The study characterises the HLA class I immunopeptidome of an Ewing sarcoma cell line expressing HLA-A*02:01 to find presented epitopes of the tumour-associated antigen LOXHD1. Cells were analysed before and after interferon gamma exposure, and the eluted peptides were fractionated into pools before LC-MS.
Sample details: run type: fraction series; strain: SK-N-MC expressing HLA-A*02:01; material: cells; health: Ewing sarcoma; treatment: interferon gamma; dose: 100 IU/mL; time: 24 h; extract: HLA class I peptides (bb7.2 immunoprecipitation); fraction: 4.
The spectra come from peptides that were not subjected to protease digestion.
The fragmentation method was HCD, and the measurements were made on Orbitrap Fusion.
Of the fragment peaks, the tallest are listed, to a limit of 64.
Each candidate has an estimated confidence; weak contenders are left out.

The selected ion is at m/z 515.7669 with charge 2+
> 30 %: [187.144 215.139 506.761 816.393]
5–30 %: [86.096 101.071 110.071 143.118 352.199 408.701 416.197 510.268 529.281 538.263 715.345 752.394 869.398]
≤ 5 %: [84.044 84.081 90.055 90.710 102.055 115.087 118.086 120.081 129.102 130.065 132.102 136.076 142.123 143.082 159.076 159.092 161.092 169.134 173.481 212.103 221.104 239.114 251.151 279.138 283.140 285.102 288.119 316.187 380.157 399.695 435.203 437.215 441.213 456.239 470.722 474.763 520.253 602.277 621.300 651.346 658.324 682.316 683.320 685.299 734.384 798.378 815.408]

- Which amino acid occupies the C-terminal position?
  L/I = leucine or isoleucine.

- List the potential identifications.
  TLTGELHM[Oxidation]I
Chance of being right: 99%

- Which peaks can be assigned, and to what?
  E-H2O immonium = 84.044 | L/I immonium = 86.096 | E immonium = 102.055 | H immonium = 110.071 | y1 = 132.102 | TG internal = 159.076 | a2 = 187.144 | b2 = 215.139 | LH internal = 251.151 | y2 = 279.138 | HM[Oxidation] internal = 285.102 | TGE internal = 288.119 | b3 = 316.187 | y3-CH4SO = 352.199 | y7-H2O²⁺ = 399.695 | y7²⁺ = 408.701 | y3 = 416.197 | GELH internal = 437.215 | b8-H2O²⁺ = 441.213 | y8-H2O²⁺ = 456.239 | precursor-H2O²⁺ = 506.761 | y4 = 529.281 | y6-CH4SO = 651.346 | y5 = 658.324 | y6 = 715.345 | b7-H2O = 734.384 | b7 = 752.394 | y7-H2O = 798.378 | y7 = 816.393